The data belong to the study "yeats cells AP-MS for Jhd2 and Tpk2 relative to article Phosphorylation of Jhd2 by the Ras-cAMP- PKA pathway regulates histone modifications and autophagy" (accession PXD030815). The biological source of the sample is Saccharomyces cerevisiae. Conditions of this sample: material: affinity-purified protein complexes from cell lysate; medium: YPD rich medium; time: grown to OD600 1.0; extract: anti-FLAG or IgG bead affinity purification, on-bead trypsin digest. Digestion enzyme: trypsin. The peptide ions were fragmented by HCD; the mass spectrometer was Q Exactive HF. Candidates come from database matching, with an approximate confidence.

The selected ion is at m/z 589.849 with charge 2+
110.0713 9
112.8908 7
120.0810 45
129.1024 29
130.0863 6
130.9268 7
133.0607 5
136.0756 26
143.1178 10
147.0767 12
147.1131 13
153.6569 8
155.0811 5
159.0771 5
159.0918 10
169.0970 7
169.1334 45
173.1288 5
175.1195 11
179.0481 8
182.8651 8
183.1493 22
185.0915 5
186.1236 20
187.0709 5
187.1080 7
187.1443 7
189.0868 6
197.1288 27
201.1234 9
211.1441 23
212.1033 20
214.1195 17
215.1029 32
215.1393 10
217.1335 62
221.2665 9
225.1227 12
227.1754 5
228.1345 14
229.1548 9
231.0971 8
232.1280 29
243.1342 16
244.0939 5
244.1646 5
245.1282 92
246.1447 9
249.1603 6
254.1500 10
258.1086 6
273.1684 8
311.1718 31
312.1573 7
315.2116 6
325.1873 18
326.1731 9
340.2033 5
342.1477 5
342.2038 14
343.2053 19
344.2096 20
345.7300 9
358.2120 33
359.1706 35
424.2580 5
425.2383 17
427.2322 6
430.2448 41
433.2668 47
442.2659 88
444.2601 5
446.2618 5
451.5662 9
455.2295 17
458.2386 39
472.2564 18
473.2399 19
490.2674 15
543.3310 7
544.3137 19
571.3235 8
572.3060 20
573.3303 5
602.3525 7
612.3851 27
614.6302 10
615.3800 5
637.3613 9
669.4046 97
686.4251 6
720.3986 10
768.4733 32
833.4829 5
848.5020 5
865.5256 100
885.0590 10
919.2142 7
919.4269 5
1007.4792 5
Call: VDVPVGPGLLGR (0.99)
Calculated monoisotopic mass: 1177.6819 Da
Backbone bonds with an ion: 6 of 11
Termini: one end was not made by the enzyme
Residues whose order the peaks leave open: V1-D2, P7-G11
Fragment assignments:
  865.5256 y9
  669.4046 y7
  433.2668 y9++
  768.4733 y8
  215.1029 b2
  311.1718 internal-VGPG
  612.3851 y6
  212.1033 internal-GPG
  325.1873 internal-GPGL
  175.1195 y1
  254.1500 internal-PVG
  187.1080 a2
  312.1573 internal-DVP
  848.5020 y9-NH3